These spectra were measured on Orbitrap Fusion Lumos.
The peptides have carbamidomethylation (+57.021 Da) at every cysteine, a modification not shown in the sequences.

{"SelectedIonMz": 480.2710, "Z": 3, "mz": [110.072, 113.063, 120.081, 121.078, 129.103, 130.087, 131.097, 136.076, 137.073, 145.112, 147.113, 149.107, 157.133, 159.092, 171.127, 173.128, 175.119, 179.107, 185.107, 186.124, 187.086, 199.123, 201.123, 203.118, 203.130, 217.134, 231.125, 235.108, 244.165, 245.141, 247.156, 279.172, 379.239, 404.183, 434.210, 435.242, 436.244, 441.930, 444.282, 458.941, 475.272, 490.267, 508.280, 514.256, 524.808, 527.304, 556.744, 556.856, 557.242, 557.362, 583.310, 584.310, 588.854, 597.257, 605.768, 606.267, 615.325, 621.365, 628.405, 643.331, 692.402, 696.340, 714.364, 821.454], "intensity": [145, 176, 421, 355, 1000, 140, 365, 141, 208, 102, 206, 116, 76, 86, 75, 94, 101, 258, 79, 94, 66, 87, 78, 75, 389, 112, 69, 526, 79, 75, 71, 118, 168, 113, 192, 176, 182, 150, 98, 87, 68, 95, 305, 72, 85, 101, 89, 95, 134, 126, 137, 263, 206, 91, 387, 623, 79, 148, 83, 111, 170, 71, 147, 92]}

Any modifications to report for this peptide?
Yes (oxidation on M10).

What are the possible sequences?
- DFKVKEALTM[+15.9949]LK: 0.99

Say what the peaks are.
imm F = 120.081; y1-H2O = 129.103; y1-NH3 = 130.087; y1 = 147.113; a2 = 235.108; y11+++ = 441.930; y4-CH4SO = 444.282; prec-CH4SO+++ = 458.941; y8++ = 475.272; b4 = 490.267; y4 = 508.280; y9++ = 524.808; y10-CH4SO++ = 556.856; y5-CH4SO = 557.362; y10++ = 588.854; y5 = 621.365; y6-CH4SO = 628.405; y6 = 692.402